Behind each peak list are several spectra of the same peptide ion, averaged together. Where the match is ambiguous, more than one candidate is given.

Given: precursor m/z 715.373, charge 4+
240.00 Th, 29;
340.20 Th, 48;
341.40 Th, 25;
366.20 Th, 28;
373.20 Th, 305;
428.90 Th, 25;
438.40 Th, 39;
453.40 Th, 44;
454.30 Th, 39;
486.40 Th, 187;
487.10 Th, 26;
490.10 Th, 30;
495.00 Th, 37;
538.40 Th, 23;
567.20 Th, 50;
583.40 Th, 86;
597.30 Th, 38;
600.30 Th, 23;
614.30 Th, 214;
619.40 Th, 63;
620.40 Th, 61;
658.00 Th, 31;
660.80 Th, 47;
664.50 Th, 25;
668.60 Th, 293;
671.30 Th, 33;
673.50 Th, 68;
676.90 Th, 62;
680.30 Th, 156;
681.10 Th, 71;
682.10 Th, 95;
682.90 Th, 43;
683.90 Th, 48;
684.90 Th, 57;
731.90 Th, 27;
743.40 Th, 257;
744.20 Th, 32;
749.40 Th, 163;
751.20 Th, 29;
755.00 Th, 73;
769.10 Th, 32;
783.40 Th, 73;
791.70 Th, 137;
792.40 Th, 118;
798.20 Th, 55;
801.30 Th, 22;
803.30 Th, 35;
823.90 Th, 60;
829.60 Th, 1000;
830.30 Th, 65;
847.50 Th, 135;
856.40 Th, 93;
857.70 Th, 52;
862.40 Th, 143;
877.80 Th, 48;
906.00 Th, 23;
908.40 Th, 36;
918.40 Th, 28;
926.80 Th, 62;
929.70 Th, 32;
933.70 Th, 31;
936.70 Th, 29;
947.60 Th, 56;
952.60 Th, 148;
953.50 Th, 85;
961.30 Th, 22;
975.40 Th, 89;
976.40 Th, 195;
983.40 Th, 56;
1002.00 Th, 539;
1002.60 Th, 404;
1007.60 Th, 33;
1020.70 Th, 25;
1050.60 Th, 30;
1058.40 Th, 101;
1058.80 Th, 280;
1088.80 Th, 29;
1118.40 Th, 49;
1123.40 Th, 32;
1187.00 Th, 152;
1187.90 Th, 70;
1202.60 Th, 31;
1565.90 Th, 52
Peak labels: 373.20 y3 | 486.40 y4 | 614.30 y5 | 743.40 y6 | 856.40 y7 | 583.40 y10²⁺ | 976.40 y16²⁺ | 908.40 b8 | 1007.60 b9 | 847.50 b14²⁺ | 952.60 b16²⁺ | 1002.00 b17²⁺ | 668.60 b17³⁺ | 1058.80 b18²⁺ | 749.40 b19³⁺ | 1187.00 b20²⁺ | 791.70 b20³⁺ | 829.60 b21³⁺ | 597.30 y5-NH3 | 1050.60 y9-H2O
Sequence: HLENLGDEVEQDWKPLVIEQIPTR
Confidence: very strong
Formula: C127H200N34O41
Intensity explained: 55%
Order taken from the database: H1-E8, E10-K14, P15-L16, P22-R24

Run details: In terms of species, the sample is from Schizosaccharomyces pombe. The technique used to fragment the peptides was CID. MS2 resolution: low (0.5 m/z tolerance).